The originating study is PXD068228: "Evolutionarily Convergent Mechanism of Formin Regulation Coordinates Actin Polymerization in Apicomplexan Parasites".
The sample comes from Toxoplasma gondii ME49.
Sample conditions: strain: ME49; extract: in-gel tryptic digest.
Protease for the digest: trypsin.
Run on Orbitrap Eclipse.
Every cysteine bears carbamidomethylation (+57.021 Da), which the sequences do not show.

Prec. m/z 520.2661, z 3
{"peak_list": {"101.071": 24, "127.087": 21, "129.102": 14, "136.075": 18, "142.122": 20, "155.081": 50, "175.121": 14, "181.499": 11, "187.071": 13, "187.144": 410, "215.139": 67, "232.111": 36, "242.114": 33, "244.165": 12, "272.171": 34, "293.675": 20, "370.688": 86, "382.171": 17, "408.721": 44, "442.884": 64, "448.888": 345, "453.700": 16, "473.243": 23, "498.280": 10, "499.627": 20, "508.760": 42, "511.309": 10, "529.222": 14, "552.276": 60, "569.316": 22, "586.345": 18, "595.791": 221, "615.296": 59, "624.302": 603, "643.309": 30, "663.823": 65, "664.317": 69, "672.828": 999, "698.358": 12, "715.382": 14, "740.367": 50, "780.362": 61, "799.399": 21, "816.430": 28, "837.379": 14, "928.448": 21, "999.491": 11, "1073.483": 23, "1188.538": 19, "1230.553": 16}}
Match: TIPGSSAETEASRPR (confidence 0.99)
PTMs: none; Molecular formula: C63H107N21O25; Calculated monoisotopic mass: 1557.7747 Da; Intensity explained: 85%; Backbone bonds with an ion: 11 of 14; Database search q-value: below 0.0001; From protein: RNA recognition motif-containing protein (TGME49_218600, S8G8S2); Position in protein: 95-109; Species: Toxoplasma gondii; Residues whose order the peaks leave open: T1-I2, A11-R13
Marked peaks: int PG-CO (127.087) | int PG (155.081) | y1 (175.121) | a2 (187.144) | b2 (215.139) | int PGS (242.114) | y2 (272.171) | y5^2+ (293.675) | y7^2+ (408.721) | y13^3+ (448.888) | y8^2+ (473.243) | y4-NH3 (498.280) | y9^2+ (508.760) | int PGSSAE (529.222) | y10^2+ (552.276) | y5-NH3 (569.316) | y5 (586.345) | y11^2+ (595.791) | y12-H2O^2+ (615.296) | y12^2+ (624.302) | y13-H2O^2+ (663.823) | y13-NH3^2+ (664.317) | y13^2+ (672.828) | y6-NH3 (698.358) | y6 (715.382) | y7-NH3 (799.399) | y7 (816.430) | y8-NH3 (928.448) | y9-NH3 (999.491)